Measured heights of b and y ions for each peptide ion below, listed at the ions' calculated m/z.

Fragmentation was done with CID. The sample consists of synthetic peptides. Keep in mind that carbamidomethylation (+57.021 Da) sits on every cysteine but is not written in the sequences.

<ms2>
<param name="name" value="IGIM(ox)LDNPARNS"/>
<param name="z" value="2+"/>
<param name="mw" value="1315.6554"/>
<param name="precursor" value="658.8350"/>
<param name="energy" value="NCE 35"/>
<mzs>220.093 284.197 376.194 431.232 443.723 447.231 517.240 544.284 549.292 573.782 602.293 606.314 773.354 870.439 886.438 941.476 1033.473 1097.577 1203.579</mzs>
<intensities>15 76 151 182 30 61 121 591 318 182 151 1000 485 45 273 76 182 167 45</intensities>
<ion>"y2+" "b3+" "y3+" "b4+" "y8++" "y4+" "y9++" "y5+" "b10++" "y10++" "y11++" "b11++" "y7+" "b8+" "y8+" "b9+" "y9+" "b10+" "y11+"</ion>
</ms2>

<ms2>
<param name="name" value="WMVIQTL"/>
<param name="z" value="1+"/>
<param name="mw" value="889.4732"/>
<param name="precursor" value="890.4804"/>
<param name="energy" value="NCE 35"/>
<mzs>318.127 361.208 417.195 474.292 530.280 573.361 658.338 704.401 759.386</mzs>
<intensities>200 150 440 140 370 140 800 20 1000</intensities>
<ion>"b2+" "y3+" "b3+" "y4+" "b4+" "y5+" "b5+" "y6+" "b6+"</ion>
</ms2>

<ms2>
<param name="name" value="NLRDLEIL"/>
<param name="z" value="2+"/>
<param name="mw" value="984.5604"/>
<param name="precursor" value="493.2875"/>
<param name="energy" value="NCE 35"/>
<mzs>228.134 245.186 371.198 374.229 384.235 427.740 436.266 612.346 741.389 758.441 854.473</mzs>
<intensities>20 190 80 30 30 1000 50 90 660 60 510</intensities>
<ion>"b2+" "y2+" "b6++" "y3+" "b3+" "b7++" "y7++" "b5+" "b6+" "y6+" "b7+"</ion>
</ms2>

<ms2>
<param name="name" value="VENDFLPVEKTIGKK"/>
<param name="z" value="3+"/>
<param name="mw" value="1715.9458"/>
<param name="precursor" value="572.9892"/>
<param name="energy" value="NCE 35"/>
<mzs>229.118 343.161 458.188 500.314 546.361 556.856 605.257 630.390 674.456 687.903 718.341 744.925 785.927 809.446 815.393 999.620</mzs>
<intensities>110 10 20 70 20 40 10 90 10 100 20 1000 10 330 50 30</intensities>
<ion>"b2+" "b3+" "b4+" "y9++" "y5+" "y10++" "b5+" "y11++" "y6+" "y12++" "b6+" "y13++" "b14++" "y14++" "b7+" "y9+"</ion>
</ms2>

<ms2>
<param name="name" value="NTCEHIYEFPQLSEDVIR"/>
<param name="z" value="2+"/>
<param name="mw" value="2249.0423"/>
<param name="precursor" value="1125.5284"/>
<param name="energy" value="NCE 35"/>
<mzs>387.271 502.298 505.171 528.788 597.748 631.341 642.230 710.304 718.373 755.314 804.917 831.457 873.446 918.377 937.968 959.516 1017.983 1038.473 1047.420 1056.568 1068.507 1194.488 1203.637 1291.541 1332.679 1419.600 1495.743 1532.684 1608.827 1619.716 1745.886 1748.758 1863.785 1874.928 1962.854</mzs>
<intensities>50 60 20 10 40 20 240 30 190 470 20 70 140 210 30 40 100 30 430 1000 50 440 620 20 310 30 940 70 230 10 70 20 50 20 10</intensities>
<ion>"y3+" "y4+" "b4+" "y9++" "b9++" "y5+" "b5+" "b11++" "y6+" "b6+" "y13++" "y7+" "y14++" "b7+" "y15++" "y8+" "y16++" "b17++" "b8+" "y9+" "y17++" "b9+" "y10+" "b10+" "y11+" "b11+" "y12+" "b12+" "y13+" "b13+" "y14+" "b14+" "b15+" "y15+" "b16+"</ion>
</ms2>

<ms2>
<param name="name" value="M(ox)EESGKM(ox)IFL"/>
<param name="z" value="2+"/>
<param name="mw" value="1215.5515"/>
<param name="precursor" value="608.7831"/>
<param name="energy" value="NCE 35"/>
<mzs>277.085 279.170 392.254 406.128 413.159 469.702 493.160 535.265 539.290 543.236 550.181 678.276 724.406 811.438 825.312 938.396 940.481 1085.464</mzs>
<intensities>50 150 10 80 10 130 70 60 10 1000 50 20 40 90 50 350 60 40</intensities>
<ion>"b2+" "y2+" "y3+" "b3+" "b7++" "b8++" "b4+" "y9++" "y4+" "b9++" "b5+" "b6+" "y6+" "y7+" "b7+" "b8+" "y8+" "b9+"</ion>
</ms2>

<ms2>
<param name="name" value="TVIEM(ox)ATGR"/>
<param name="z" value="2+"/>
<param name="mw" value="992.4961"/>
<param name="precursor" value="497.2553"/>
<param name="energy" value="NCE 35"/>
<mzs>175.119 201.123 202.616 232.140 314.207 333.188 340.655 397.197 404.225 443.250 446.731 551.261 590.285 661.323 680.303 762.370 793.387 819.392</mzs>
<intensities>20 310 30 120 90 100 20 1000 120 60 30 210 30 40 390 50 910 10</intensities>
<ion>"y1+" "b2+" "y4++" "y2+" "b3+" "y3+" "y6++" "y7++" "y4+" "b4+" "y8++" "y5+" "b5+" "b6+" "y6+" "b7+" "y7+" "b8+"</ion>
</ms2>